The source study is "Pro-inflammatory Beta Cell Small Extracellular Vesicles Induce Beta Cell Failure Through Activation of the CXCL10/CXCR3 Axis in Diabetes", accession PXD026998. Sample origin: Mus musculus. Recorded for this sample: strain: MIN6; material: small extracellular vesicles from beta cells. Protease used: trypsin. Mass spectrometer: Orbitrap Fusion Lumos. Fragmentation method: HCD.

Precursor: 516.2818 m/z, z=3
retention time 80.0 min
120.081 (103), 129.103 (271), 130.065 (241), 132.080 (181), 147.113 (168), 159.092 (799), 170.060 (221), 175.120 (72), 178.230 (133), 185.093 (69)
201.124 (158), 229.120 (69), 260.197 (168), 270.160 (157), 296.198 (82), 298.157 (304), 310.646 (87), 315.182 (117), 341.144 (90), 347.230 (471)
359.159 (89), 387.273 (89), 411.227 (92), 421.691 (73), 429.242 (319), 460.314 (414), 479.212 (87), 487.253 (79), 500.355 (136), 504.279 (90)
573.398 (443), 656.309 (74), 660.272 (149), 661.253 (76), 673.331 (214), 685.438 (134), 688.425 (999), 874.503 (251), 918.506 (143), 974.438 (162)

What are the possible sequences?
WKPSSSWDLISLK 99%

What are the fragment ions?
688.425 [y6] | 159.092 [immonium W] | 347.230 [y3] | 573.398 [y5] | 460.314 [y4] | 429.242 [y7-NH3²⁺] | 298.157 [b2-NH3] | 129.103 [y1-H2O] | 874.503 [y7] | 673.331 [b6] | 260.197 [y2] | 147.113 [y1] | 974.438 [b8] | 201.124 [internal IS] | 315.182 [b2] | 359.159 [internal PSSS] | 479.212 [b8-NH3²⁺] | 656.309 [b6-NH3] | 421.691 [b7-NH3²⁺] | 229.120 [internal DL] | 185.093 [internal PS]

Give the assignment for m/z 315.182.
The annotation at m/z 315.182 is b2, which stands for the first 2 residues (WK), charge 1+.

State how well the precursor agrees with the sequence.
The calculated m/z equals 516.2803; accordingly, the error equals +2.9 ppm.

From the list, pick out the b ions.
b2, b6 and b8.